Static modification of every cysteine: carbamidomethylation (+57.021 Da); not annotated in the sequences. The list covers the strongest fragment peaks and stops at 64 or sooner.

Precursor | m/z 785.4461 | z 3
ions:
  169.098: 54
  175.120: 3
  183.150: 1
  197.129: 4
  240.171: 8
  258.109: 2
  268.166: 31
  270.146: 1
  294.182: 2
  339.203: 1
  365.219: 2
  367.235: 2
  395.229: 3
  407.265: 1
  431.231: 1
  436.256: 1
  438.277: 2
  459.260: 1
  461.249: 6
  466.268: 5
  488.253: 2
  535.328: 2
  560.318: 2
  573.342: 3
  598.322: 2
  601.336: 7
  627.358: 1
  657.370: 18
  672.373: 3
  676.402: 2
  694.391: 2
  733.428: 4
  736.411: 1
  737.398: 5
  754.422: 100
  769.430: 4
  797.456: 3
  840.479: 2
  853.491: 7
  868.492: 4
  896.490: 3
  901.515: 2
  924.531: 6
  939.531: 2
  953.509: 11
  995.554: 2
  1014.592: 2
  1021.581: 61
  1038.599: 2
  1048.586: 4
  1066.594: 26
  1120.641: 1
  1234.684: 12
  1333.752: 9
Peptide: APTPVPLGYGLPAVPAVPPVGAASR - confident, 99%
Modified residues: none
Molecular formula: C110H176N28O29
Fragment ions: y8 754.422, y11 1021.581, b2 169.098, int PLG 268.166, b11 1066.594, y7 657.370, b13 1234.684, b10 953.509, b14 1333.752, int PLGYGL 601.336, y9 853.491, y5 461.249, y10 924.531, b5 466.268, y8-NH3 737.398, a9 868.492, int PV 197.129, b11-H2O 1048.586, b8 733.428, int PTPV 395.229, y1 175.120, b9 896.490, y6 560.318, a11 1038.599, int PAVP 365.219, int PLGYG 488.253, b7 676.402, int VPLG 367.235, int PVP 294.182, int PAVPAV 535.328, y8-H2O 736.411, b3 270.146, y12 1120.641, int PVPL 407.265, int PAVPA 436.256, int PLGY 431.231, int GLPA 339.203

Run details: The sample is from Sordaria macrospora. Proximity labeling (BioID) with a smaller miniTurboID biotin ligase was tested in the filamentous fungus Sordaria macrospora, using the STRIPAK interactor SCI1 as bait. Strains expressing SCI1-TurboID, SCI1-miniTurboID (complementing a sci1 deletion) or free TurboID (control) were grown in three biological replicates, and biotinylated proteins were enriched and identified by label-free LC-MS. Mycelium grown 3 days in BMM, biotin pulse; lysis, Strep-Tactin affinity capture of biotinylated proteins, SDS-PAGE, in-gel trypsin digestion, C18 StageTips; nanoLC C18 on Q Exactive HF, data-dependent top10 HCD; MaxQuant LFQ. Conditions of this sample: material: mycelium, biotin affinity-enriched proteins; medium: Biomalt maize medium. The protease here was trypsin. Note that the instrument was Q Exactive HF. These are deconvoluted peaks, so an ion of higher charge, the precursor included, can appear at its 1+ m/z.